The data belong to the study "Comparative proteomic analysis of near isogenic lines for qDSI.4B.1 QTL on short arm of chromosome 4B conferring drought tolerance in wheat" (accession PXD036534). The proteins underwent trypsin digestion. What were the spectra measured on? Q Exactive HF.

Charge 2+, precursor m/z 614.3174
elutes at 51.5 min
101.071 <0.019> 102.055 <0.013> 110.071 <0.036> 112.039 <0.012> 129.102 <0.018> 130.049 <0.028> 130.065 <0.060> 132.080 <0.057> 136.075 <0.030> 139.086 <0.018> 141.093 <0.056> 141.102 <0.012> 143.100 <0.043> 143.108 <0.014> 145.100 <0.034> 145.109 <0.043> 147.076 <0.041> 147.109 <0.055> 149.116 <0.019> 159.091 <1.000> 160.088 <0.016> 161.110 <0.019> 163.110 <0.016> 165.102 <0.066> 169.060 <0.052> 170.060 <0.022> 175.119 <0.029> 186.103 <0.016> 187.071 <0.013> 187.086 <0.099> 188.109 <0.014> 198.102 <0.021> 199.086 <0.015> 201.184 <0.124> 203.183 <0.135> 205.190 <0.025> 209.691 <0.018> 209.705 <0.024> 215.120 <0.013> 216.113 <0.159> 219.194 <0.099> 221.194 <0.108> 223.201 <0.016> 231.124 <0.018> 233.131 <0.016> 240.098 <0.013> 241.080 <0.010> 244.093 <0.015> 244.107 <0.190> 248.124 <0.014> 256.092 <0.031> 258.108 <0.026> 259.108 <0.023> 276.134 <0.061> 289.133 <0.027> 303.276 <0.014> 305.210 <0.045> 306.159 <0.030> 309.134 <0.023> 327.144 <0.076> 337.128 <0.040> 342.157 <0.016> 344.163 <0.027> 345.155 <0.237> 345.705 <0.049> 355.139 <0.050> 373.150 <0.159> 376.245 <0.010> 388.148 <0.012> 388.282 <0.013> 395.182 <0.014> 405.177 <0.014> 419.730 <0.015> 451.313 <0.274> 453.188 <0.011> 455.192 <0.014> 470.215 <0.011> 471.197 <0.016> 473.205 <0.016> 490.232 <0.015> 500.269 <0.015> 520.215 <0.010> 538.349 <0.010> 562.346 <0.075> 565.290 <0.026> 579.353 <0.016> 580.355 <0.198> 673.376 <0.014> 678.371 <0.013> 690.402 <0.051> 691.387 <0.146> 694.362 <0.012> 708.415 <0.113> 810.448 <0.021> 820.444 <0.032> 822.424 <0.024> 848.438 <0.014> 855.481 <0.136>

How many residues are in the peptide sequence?
7 residues long.

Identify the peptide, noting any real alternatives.
[Acetyl]-SGWFQEK[iTRAQ8plex] [secure, 99%]

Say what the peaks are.
- imm(Q), 101.071
- a1, 102.055
- b1, 130.049
- imm(W), 159.091
- b2-H2O, 169.060
- b2, 187.071
- internal GW-CO, 216.113
- internal QE-H2O, 240.098
- internal GW, 244.107
- internal QE, 258.108
- internal FQ, 276.134
- intact tag, 305.210
- a3, 345.155
- b3-H2O, 355.139
- b3, 373.150
- internal FQE, 405.177
- y4-NH3++, 419.730
- y1, 451.313
- b4, 520.215
- y2-H2O, 562.346
- y2, 580.355
- y3-H2O, 690.402
- y3-NH3, 691.387
- y3, 708.415
- y4, 855.481

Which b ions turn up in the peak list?
b1, b2, b3 and b4.

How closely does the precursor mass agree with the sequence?
Expected m/z 614.3192; deviation -2.9 ppm.

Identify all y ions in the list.
y1, y2, y3 and y4.

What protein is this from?
Group 3 late embryogenesis abundant protein (E9NVM6), residues 2 to 8 (shared; other genes: 4).